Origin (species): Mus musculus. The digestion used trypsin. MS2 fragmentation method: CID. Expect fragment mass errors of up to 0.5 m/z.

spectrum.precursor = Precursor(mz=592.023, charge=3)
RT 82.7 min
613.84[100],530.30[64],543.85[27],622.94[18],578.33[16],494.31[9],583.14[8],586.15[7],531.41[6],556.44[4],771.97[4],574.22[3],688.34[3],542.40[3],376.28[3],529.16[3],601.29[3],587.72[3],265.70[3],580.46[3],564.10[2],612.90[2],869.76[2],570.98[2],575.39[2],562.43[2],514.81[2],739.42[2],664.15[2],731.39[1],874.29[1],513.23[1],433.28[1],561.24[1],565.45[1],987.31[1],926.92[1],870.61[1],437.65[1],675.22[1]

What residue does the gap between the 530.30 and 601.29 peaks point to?
Between the peaks lies a gap of 70.99, matching alanine (A), for which the residue mass is 71.04.

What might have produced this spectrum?
[TMT6plex]-MLSEALLVSAPGK[TMT6plex]
Posterior probability: 0.99

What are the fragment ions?
376.28 (y1) | 530.30 (y3) | 265.70 (y3^2+) | 601.29 (y4) | 688.34 (y5) | 494.31 (b7^2+) | 543.85 (b8^2+) | 622.94 (b10^2+) | 578.33 (b9-H2O^2+) | 613.84 (b10-H2O^2+) | 586.15 (precursor-H2O^3+) | 531.41 (y3 iso1)

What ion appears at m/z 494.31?
Peak m/z 494.31 -> b7^2+: the first 7 residues (MLSEALL), charge 2+.

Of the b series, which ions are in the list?
b7, b8 and b10.

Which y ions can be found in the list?
y1, y3, y4 and y5.

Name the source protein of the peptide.
Mevalonate kinase (Mvk, Q9R008), residues 1 to 13.